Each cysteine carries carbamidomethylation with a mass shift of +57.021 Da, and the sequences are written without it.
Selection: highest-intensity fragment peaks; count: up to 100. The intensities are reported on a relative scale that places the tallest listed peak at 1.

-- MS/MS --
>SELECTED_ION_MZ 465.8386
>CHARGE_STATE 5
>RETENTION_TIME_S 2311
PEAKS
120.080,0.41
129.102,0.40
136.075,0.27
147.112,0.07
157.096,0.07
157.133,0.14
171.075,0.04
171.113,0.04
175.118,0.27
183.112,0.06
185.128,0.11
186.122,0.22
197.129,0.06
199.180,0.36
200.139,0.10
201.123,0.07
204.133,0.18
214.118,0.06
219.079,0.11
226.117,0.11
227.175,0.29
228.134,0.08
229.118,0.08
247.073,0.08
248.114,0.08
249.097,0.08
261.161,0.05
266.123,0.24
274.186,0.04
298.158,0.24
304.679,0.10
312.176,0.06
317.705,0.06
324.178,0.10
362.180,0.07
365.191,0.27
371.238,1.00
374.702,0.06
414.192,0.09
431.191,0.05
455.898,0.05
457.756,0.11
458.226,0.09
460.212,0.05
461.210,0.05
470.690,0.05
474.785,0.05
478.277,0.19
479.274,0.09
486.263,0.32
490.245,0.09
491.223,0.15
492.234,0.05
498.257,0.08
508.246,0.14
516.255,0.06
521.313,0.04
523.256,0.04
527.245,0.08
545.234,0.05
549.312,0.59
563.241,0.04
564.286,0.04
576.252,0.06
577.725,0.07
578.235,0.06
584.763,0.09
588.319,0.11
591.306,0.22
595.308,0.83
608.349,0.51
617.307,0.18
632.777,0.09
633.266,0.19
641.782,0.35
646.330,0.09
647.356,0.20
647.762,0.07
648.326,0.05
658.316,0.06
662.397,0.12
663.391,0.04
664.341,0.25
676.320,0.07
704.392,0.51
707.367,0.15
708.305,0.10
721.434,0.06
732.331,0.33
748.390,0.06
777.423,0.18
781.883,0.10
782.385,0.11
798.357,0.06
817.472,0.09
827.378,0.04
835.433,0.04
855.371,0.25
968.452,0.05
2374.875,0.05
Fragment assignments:
175.12  y1 +R
312.18  y2 +H
498.26  y3 +W
595.31  y4 +P
298.16  y4(2+)
781.88  y15(2+)
266.12  b2 +QH
508.25  b4 +LE
664.34  b6 +VG
248.11  b2-H2O
249.10  b2-NH3
362.18  b3-NH3
490.25  b4-H2O
491.22  b4-NH3
646.33  b6-H2O
214.12  int GVG
120.08  immonium F
782.39  y15(2+) M+1
Proposed peptides: {"QHLEVGVGSGAHSGPGFLPWHR": 0.90}
Theoretical neutral mass: 2324.1563 Da
Intensity explained: 23%
Bonds covered: 8 of 21
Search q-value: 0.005
Protein: ShKT domain-containing protein (tyr-2, Q9XUS8)
Position in protein: 194-215
Observed mass: 2324.157 Da

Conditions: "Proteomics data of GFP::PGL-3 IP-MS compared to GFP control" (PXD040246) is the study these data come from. The sample derives from Caenorhabditis elegans. Recorded for this sample: material: embryos; treatment: heat stress (26 °C); extract: GFP-Trap immunoprecipitation. The digesting enzyme was trypsin. Instrument: Orbitrap Exploris 480, HCD.